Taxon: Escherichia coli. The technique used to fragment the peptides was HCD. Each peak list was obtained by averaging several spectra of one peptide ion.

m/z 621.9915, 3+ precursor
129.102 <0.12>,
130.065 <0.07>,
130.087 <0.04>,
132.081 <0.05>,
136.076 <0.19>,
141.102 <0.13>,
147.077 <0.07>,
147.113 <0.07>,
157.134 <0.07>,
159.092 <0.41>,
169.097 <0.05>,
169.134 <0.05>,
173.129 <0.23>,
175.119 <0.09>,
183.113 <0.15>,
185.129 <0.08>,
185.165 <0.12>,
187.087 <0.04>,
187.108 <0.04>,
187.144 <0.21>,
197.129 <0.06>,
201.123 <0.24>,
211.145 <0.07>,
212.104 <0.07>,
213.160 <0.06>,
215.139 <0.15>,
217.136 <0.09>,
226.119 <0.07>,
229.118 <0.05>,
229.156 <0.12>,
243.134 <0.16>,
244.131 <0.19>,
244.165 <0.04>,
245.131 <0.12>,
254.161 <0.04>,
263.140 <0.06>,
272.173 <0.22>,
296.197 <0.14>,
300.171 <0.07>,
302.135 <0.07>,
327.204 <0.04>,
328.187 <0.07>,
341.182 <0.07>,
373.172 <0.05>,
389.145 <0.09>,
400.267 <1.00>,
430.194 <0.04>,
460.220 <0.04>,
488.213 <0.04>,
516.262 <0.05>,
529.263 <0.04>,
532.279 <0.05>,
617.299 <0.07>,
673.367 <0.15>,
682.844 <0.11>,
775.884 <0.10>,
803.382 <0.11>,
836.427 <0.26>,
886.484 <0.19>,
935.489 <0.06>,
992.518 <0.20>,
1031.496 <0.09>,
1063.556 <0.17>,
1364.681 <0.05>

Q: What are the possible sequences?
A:
1. VTIWSDVAGVYSADPRK (confidence 99%)

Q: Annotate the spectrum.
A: {"400.267": "y3", "159.092": "immonium W", "836.427": "y7", "201.123": "b2", "173.129": "a2", "272.173": "int. IW-28", "187.144": "int. TI-28", "992.518": "y9", "136.076": "immonium Y", "1063.556": "y10", "215.139": "int. TI", "673.367": "y6", "183.113": "b2-18", "296.197": "b3-18", "129.102": "y1-18", "682.844": "y13^2", "775.884": "y14^2", "389.145": "int. WSD", "302.135": "int. SDV", "300.171": "int. IW", "147.113": "y1", "197.129": "int. TI-18", "263.140": "int. VY", "935.489": "y8", "373.172": "int. SDVA", "1364.681": "y13", "532.279": "y10^2", "254.161": "int. PR", "130.087": "y1-17", "327.204": "int. VAGV", "488.213": "int. WSDV"}

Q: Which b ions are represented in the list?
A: b2.

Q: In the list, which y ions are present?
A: y1, y3, y6, y7, y8, y9, y10, y13 and y14.

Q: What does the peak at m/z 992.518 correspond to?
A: m/z 992.518 is identified as y9, representing the last 9 residues (GVYSADPRK), charge 1+.

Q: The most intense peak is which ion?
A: The signal at m/z 400.267 is annotated y3: the last 3 residues (PRK), charge 1+.